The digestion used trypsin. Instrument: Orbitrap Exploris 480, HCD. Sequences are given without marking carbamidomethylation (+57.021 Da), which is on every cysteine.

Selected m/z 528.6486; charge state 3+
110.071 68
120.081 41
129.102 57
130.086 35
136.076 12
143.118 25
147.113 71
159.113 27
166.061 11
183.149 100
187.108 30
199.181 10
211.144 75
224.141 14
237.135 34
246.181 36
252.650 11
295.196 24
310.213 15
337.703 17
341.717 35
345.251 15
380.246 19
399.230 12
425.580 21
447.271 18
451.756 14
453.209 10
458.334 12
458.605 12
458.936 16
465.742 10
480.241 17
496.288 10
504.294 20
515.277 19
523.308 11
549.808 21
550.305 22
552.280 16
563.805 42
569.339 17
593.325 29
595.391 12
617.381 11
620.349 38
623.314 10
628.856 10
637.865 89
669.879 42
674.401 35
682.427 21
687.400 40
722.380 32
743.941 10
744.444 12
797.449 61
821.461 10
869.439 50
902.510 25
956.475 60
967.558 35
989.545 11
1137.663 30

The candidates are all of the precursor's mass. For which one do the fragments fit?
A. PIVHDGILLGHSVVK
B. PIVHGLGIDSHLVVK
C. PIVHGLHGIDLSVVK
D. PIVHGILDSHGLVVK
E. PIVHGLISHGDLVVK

(B)
The b and y ion matches total 14 for A, 30 for B, 18 for C, 20 for D and 20 for E.

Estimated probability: 0.99
Fragment annotation:
110.07 H immonium
129.10 y1-H2O
130.09 y1-NH3
147.11 y1
183.15 a2
211.14 b2
224.14 b4^2
237.14 int. VH
246.18 y2
252.65 b5^2
310.21 b3
337.70 b7^2
341.72 y6^2
345.25 y3
399.23 y7^2
425.58 y12^3
447.27 b4
451.76 b9^2
453.21 int. IDSH
458.33 y4
458.61 y13^3
458.94 y13^3 isotope
504.29 b5
563.81 b11^2
569.34 y11^2
595.39 y5
617.38 b6
620.35 b12^2
628.86 y12-H2O^2
637.87 y12^2
669.88 b13^2
674.40 b7
682.43 y6
687.40 y13^2
743.94 y14^2
744.44 y14^2 isotope
797.45 y7
902.51 b9
967.56 y9
989.55 b10
1137.66 y11